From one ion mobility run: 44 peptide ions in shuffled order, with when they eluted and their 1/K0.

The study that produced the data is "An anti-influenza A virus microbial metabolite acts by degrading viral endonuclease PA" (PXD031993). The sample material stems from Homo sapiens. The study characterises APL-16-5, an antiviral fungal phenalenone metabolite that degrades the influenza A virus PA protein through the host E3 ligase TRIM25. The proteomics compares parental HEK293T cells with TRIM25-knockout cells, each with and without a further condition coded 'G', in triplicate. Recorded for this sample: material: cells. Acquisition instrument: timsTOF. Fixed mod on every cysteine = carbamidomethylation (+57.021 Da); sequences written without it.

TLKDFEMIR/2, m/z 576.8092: 36.9 min, 1/K0 0.934
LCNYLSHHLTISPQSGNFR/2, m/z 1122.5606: 40.6 min, 1/K0 1.269
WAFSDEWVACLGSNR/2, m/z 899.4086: 75.7 min, 1/K0 1.112
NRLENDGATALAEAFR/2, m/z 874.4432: 48.4 min, 1/K0 1.090
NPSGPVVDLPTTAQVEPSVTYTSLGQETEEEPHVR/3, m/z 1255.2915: 62.1 min, 1/K0 1.144
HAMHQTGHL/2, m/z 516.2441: 6.8 min, 1/K0 0.876
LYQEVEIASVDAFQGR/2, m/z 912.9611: 59.7 min, 1/K0 1.139
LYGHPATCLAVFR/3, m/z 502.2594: 42.0 min, 1/K0 0.796
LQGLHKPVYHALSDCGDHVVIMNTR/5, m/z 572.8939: 32.5 min, 1/K0 0.930
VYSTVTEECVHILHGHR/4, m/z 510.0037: 25.2 min, 1/K0 0.837
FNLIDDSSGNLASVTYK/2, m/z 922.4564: 59.9 min, 1/K0 1.160
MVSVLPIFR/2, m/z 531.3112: 73.2 min, 1/K0 0.854
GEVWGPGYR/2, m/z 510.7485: 28.3 min, 1/K0 0.830
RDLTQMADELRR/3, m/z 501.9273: 30.4 min, 1/K0 0.821
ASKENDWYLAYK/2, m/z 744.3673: 35.1 min, 1/K0 1.025
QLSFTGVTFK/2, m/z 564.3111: 53.3 min, 1/K0 0.905
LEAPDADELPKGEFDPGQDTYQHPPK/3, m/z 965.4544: 42.4 min, 1/K0 1.019
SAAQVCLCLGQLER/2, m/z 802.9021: 52.8 min, 1/K0 1.062
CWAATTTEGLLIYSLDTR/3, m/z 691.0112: 80.0 min, 1/K0 0.975
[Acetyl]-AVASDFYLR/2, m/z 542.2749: 64.3 min, 1/K0 0.916
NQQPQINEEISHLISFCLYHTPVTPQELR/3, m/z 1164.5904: 80.9 min, 1/K0 1.154
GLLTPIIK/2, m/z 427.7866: 52.7 min, 1/K0 0.802
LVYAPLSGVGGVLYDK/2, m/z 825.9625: 68.9 min, 1/K0 1.127
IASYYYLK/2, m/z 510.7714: 35.5 min, 1/K0 0.863
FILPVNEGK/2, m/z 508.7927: 45.5 min, 1/K0 0.840
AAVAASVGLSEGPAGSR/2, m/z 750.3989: 29.7 min, 1/K0 1.084
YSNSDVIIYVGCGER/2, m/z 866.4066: 47.0 min, 1/K0 1.080
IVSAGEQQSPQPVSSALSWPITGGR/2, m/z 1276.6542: 64.8 min, 1/K0 1.316
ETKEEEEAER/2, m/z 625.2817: 6.6 min, 1/K0 0.932
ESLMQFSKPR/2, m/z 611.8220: 27.5 min, 1/K0 0.965
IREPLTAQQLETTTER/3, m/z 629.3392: 32.3 min, 1/K0 0.850
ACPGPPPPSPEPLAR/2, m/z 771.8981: 29.3 min, 1/K0 1.044
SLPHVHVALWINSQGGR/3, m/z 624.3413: 48.5 min, 1/K0 0.895
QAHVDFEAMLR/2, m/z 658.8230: 46.2 min, 1/K0 1.002
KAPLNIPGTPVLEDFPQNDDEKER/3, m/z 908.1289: 54.3 min, 1/K0 0.988
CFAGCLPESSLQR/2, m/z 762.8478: 39.1 min, 1/K0 1.025
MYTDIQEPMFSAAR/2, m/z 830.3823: 52.3 min, 1/K0 1.077
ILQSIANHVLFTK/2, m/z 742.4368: 49.4 min, 1/K0 1.090
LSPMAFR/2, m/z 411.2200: 46.4 min, 1/K0 0.781
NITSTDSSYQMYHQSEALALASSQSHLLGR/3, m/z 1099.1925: 57.4 min, 1/K0 1.300
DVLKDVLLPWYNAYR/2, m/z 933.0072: 82.2 min, 1/K0 1.161
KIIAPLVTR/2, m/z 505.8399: 27.5 min, 1/K0 0.877
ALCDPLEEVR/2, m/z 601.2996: 44.6 min, 1/K0 0.928
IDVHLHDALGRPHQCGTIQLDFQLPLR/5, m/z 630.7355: 62.7 min, 1/K0 0.950